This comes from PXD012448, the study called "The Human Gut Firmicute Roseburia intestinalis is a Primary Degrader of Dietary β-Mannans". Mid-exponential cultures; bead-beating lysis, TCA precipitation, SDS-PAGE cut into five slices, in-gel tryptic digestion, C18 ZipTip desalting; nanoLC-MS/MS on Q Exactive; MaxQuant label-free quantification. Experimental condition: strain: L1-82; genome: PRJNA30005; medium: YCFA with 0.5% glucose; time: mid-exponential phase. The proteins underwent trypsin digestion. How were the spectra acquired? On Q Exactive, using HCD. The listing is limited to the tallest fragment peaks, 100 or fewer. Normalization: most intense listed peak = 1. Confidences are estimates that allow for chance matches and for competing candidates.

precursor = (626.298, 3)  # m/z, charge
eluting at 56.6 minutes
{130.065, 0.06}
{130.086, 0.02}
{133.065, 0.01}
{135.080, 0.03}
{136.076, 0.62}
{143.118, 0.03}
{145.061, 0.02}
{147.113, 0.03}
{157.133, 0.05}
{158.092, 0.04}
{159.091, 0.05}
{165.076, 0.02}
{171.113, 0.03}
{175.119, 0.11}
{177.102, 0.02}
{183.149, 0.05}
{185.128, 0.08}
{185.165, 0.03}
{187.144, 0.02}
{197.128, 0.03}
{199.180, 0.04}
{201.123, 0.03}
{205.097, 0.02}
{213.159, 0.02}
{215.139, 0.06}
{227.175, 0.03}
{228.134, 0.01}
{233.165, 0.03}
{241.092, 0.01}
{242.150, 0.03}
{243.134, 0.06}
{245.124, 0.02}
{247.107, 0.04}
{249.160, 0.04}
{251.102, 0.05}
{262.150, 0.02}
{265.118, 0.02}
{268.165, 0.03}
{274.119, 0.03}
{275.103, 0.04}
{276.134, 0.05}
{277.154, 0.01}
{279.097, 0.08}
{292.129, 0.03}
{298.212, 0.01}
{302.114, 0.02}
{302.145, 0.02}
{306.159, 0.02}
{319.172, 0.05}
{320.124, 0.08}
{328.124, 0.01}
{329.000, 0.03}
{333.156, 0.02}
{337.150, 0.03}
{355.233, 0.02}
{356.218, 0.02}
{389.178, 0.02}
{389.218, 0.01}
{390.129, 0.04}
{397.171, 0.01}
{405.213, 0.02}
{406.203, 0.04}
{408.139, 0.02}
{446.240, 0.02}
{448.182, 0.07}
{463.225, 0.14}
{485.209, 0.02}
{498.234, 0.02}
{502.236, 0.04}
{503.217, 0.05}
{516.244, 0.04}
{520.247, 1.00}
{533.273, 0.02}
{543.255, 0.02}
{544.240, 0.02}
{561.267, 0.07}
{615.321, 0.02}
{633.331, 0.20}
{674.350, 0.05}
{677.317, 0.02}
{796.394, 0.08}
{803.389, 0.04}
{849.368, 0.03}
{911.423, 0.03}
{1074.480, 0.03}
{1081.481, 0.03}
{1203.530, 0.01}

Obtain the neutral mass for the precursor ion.
1875.872 Da, found by subtracting 1.00728 from the m/z and multiplying the difference by 3.

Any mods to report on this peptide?
None.

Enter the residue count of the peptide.
Its length is 17 residues.

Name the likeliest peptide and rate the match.
DGFQLLEYDYLGGSGSR
Confidence: 99%

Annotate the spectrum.
175.119 = y1, 262.150 = y2, 319.172 = y3, 406.203 = y4, 463.225 = y5, 520.247 = y6, 633.331 = y7, 796.394 = y8, 911.423 = y9, 1074.480 = y10, 1203.530 = y11, 320.124 = b3, 448.182 = b4, 561.267 = b5, 674.350 = b6, 803.389 = b7, 1081.481 = b9, 158.092 = y1-NH3, 245.124 = y2-NH3, 302.145 = y3-NH3, 389.178 = y4-NH3, 502.236 = y6-H2O, 503.217 = y6-NH3, 615.321 = y7-H2O, 302.114 = b3-H2O, 543.255 = b5-H2O, 544.240 = b5-NH3, 145.061 = a2, 292.129 = a3, 533.273 = a5, 143.118 = internal LG-CO, 171.113 = internal LG, 177.102 = internal GF-CO, 199.180 = internal LL-CO, 205.097 = internal GF, 215.139 = internal LE-CO, 227.175 = internal LL, 228.134 = internal LGG, 242.150 = internal QL, 243.134 = internal LE, 249.160 = internal YL-CO, 251.102 = internal YD-CO, 276.134 = internal FQ, 277.154 = internal YL, 279.097 = internal YD, 333.156 = internal GFQ, 355.233 = internal QLL, 356.218 = internal LLE, 389.218 = internal FQL, 390.129 = internal EYD-H2O, 408.139 = internal EYD, 446.240 = internal GFQL, 136.076 = imm(Y)

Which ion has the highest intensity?
m/z 520.247 is due to y6, that is, the last 6 residues (GGSGSR), charge 1+.

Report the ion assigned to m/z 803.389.
Assignment for m/z 803.389: b7, i.e. the first 7 residues (DGFQLLE), charge 1+.

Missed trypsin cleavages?
No missed cleavages.

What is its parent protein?
CRISPR system Cms endoribonuclease Csm3 (csm3, C7G6C5), residues 169 to 185.